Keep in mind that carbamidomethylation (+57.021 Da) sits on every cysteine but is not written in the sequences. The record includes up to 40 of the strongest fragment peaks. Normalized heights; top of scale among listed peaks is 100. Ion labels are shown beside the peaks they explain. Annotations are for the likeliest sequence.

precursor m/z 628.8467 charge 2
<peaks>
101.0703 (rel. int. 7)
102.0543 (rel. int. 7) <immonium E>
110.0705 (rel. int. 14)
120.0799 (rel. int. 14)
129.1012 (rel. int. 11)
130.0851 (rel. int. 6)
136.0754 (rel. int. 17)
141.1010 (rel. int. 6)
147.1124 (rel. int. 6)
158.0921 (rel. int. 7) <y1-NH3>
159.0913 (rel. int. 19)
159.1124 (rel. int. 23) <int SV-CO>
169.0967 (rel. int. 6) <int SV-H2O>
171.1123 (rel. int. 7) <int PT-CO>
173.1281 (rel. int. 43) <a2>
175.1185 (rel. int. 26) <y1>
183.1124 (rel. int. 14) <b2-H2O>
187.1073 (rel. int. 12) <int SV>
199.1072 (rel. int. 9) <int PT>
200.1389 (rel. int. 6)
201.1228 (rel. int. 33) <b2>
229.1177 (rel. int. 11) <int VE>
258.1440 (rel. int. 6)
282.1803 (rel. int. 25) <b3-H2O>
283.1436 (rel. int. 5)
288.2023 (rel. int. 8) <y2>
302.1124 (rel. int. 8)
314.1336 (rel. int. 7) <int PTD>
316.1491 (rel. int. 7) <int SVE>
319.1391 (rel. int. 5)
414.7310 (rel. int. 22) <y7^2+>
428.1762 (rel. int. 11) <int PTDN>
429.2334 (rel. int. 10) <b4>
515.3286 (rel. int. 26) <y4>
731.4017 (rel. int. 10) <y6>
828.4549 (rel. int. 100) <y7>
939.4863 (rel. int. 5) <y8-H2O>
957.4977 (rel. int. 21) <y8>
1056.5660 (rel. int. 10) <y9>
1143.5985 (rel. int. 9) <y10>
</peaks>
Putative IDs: {"ISVEPTDNILR": 0.99}
PTMs: none
Molecular formula: C54H93N15O19
Bond coverage: 8 of 10
Precursor neutral mass: 1255.679 Da

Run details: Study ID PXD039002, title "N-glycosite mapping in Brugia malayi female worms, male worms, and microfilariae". Organism(s): Brugia malayi. The proteins underwent trypsin digestion. Instrument used: Q Exactive. Fragmentation used: HCD.